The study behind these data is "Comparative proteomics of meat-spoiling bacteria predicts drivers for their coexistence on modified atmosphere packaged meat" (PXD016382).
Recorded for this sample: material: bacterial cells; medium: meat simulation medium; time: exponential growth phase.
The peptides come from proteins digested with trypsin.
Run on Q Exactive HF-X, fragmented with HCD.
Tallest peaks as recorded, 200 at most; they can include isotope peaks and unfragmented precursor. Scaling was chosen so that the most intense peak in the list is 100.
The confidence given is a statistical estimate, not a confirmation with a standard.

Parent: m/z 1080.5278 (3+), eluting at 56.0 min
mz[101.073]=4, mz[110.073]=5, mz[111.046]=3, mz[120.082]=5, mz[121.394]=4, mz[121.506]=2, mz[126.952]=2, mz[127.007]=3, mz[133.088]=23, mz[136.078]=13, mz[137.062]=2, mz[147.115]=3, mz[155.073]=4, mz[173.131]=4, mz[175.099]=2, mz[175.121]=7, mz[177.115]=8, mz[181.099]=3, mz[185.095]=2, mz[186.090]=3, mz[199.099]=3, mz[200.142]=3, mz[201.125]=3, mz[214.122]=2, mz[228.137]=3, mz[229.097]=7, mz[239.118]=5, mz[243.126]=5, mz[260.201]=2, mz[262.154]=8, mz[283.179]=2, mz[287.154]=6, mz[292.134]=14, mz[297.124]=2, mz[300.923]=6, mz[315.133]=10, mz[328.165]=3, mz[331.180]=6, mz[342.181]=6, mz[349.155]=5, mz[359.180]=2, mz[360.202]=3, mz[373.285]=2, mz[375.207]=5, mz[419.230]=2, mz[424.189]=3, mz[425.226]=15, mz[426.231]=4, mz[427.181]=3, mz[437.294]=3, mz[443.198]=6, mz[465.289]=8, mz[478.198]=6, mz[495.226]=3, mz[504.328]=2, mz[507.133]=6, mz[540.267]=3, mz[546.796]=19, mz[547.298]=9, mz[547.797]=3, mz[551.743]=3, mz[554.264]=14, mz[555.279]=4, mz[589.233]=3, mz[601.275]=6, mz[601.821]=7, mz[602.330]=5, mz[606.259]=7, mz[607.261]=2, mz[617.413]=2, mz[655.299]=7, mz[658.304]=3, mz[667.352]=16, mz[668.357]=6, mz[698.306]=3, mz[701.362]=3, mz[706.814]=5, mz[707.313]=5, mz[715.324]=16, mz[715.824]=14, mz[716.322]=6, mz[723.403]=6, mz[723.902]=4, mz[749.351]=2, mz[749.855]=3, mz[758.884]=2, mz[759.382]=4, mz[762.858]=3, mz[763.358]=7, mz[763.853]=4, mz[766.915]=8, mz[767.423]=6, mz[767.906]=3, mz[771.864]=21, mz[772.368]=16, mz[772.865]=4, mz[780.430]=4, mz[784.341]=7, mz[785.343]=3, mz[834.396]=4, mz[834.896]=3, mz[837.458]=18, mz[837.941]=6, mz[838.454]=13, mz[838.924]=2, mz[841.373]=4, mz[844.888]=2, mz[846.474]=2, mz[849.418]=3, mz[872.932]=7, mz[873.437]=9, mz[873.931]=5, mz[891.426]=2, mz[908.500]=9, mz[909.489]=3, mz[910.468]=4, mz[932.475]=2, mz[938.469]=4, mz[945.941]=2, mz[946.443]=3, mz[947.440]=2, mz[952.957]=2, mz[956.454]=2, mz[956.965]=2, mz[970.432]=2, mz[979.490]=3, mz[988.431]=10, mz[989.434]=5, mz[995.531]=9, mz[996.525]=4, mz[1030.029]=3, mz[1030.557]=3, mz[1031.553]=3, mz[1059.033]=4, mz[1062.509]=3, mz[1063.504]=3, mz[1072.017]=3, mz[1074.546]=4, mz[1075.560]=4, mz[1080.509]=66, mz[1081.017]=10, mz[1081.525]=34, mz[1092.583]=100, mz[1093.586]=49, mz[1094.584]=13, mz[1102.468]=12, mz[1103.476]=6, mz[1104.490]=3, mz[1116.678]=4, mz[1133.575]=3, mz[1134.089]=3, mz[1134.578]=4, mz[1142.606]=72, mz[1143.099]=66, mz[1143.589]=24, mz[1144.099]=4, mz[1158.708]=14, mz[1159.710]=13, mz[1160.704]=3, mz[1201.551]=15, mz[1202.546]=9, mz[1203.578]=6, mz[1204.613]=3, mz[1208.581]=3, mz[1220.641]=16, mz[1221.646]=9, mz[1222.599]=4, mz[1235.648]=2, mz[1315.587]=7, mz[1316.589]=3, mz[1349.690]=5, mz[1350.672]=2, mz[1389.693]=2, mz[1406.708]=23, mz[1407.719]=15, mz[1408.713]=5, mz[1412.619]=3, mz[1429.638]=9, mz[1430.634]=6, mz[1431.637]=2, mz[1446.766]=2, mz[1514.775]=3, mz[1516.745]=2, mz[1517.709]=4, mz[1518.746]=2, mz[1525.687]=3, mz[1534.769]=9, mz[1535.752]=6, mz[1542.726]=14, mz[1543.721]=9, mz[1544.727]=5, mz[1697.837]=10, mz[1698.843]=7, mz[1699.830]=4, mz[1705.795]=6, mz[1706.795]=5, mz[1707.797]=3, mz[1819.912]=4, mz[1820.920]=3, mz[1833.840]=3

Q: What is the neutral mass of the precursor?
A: 3238.562 Da [(m/z − 1.00728) × 3].

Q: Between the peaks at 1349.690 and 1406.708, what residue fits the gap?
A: The spacing comes out at 57.018. That corresponds to glycine (G), residue mass 57.021.

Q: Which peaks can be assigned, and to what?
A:
- 101.073: Q immonium
- 110.073: H immonium
- 120.082: F immonium
- 136.078: Y immonium
- 175.121: y1
- 185.095: int PS
- 186.090: int QG
- 200.142: int NI-CO
- 214.122: int NV
- 228.137: int NI
- 229.097: int NN
- 239.118: b2
- 262.154: y2
- 292.134: int YQ
- 297.124: int QGE-H2O
- 315.133: int QGE
- 328.165: int NVN
- 342.181: int NNI
- 349.155: int YQG
- 419.230: y7++
- 425.226: y3
- 426.231: y3 M+1
- 427.181: b4
- 443.198: int QGEQ
- 478.198: int YQGE
- 540.267: b5
- 546.796: y10++
- 547.298: y10++ M+1
- 547.797: y10++ M+2
- 551.743: b10++
- 554.264: y4
- 601.275: b11++
- 601.821: y11-H2O++
- 655.299: b6
- 658.304: b12++
- 667.352: y5
- 668.357: y5 M+1
- 706.814: b13-NH3++
- 707.313: b13-NH3++ M+1
- 715.324: b13++
- 715.824: b13++ M+1
- 716.322: b13++ M+2
- 758.884: y14-H2O++
- 759.382: y14-NH3++
- 762.858: b14-H2O++
- 763.358: b14-NH3++
- 763.853: b14-NH3++ M+1
- 771.864: b14++
- 772.368: b14++ M+1
- 772.865: b14++ M+2
- 780.430: y6
- 784.341: b7
- 785.343: b7 M+1
- 837.458: y7
- 844.888: b15-NH3++
- 849.418: y15++
- 908.500: y8
- 945.941: b17++
- 946.443: b17++ M+1
- 970.432: b9-H2O
- 988.431: b9
- 989.434: b9 M+1
- 995.531: y9
- 1075.560: y10-NH3
- 1092.583: y10
- 1093.586: y10 M+1
- 1094.584: y10 M+2
- 1102.468: b10
- 1103.476: b10 M+1
- 1201.551: b11
- 1202.546: b11 M+1
- 1220.641: y11
- 1221.646: y11 M+1
- 1315.587: b12
- 1316.589: b12 M+1
- 1349.690: y12
- 1389.693: y13-NH3
- 1406.708: y13
- 1407.719: y13 M+1
- 1408.713: y13 M+2
- 1412.619: b13-NH3
- 1429.638: b13
- 1430.634: b13 M+1
- 1431.637: b13 M+2
- 1516.745: y14-H2O
- 1525.687: b14-NH3
- 1534.769: y14
- 1542.726: b14
- 1543.721: b14 M+1
- 1544.727: b14 M+2
- 1697.837: y15
- 1698.843: y15 M+1
- 1705.795: b15
- 1706.795: b15 M+1
- 1707.797: b15 M+2
- 1833.840: b16

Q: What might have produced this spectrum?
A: HTGMLDEGFNVNNIYQGEQPSAGLLEYSR
Probability correct: 0.99
Lower-ranked matches: none in contention

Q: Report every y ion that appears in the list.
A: y1, y2, y3, y4, y5, y6, y7, y8, y9, y10, y11, y12, y13, y14 and y15.

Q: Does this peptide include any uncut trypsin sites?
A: None present.

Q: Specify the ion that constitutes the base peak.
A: Identity of m/z 1092.583: y10 - the last 10 residues (PSAGLLEYSR), charge 1+.

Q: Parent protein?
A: Putative oxidoreductase, aldo/keto reductase family protein (BTBSAS_40025, A0A2X0SAV3, Brochothrix thermosphacta), residues 176 to 204 (not unique: other genes encoding it, 1).